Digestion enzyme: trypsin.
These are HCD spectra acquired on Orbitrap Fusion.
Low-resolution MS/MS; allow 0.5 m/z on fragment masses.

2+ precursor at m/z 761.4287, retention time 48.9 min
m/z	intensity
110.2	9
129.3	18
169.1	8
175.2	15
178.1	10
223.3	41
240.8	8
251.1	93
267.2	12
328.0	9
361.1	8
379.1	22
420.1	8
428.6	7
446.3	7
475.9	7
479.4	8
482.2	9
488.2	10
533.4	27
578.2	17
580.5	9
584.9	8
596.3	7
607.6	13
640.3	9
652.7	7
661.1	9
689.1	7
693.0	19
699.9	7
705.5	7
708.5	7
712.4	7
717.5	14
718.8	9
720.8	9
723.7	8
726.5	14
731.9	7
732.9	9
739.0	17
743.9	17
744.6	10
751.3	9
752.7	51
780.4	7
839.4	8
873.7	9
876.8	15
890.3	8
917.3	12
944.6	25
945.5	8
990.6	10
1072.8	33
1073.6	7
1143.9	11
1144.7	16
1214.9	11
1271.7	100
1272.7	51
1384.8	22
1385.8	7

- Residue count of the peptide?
  Number of residues: 15.

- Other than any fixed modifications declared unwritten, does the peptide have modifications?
  The answer is no.

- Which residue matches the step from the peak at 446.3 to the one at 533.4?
  The spacing comes out at 87.1. That corresponds to serine (S), residue mass 87.0.

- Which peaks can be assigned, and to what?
  - y1, 175.2
- y4, 446.3
- y5, 533.4
- y8, 873.7
- y9, 944.6
- y10, 1072.8
- y11, 1143.9
- y12, 1214.9
- y13, 1271.7
- y14, 1384.8
- y14²⁺, 693.0
- b2, 251.1
- b4, 379.1
- b6, 578.2
- b4-H2O, 361.1
- a2, 223.3
- precursor-H2O²⁺, 752.7
- y9 iso1, 945.5
- y10 iso1, 1073.6
- y13 iso1, 1272.7
- y14 iso1, 1385.8

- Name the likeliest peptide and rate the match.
  HLGAAQANLLSGTLR
Certainty: almost certain
Other possibilities: -